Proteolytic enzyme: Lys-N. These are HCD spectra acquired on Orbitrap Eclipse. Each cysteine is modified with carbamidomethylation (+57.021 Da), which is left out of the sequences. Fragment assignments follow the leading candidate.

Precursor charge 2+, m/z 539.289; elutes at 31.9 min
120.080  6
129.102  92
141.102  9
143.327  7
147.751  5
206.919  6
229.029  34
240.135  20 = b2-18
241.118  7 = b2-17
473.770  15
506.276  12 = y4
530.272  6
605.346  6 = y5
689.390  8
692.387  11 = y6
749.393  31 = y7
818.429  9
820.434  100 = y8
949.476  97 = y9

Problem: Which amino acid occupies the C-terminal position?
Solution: That is methionine (M).

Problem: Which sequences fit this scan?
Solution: KEAGSVSLRM, 0.99